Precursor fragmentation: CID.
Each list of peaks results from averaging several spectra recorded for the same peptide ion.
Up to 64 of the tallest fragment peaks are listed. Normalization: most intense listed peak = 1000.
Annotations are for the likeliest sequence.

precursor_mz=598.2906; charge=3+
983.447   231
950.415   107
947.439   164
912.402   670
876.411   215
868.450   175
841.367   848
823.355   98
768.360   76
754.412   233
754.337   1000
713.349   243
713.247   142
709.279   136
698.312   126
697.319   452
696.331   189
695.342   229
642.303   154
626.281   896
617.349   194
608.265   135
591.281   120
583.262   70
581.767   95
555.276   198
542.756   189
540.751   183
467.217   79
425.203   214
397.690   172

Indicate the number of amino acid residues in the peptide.
It contains 18 residues.

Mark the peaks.
y3 425.203; y5 626.281; y6 697.319; y7 754.337; y8 841.367; y9 912.402; y10 983.447; y11²⁺ 540.751; b5 555.276; b6 642.303; b7 713.349; y5-H2O 608.265; y8-H2O 823.355; b7-H2O 695.342; b7-NH3 696.331; y6 iso1 698.312

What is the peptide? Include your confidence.
ANQQISAPAASGASNYSR
Probability: 99%
Alternatives: none close

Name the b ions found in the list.
b5, b6 and b7.

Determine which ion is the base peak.
What appears at m/z 754.337 is y7, namely the last 7 residues (GASNYSR), charge 1+.

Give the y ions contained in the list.
y3, y5, y6, y7, y8, y9, y10 and y11.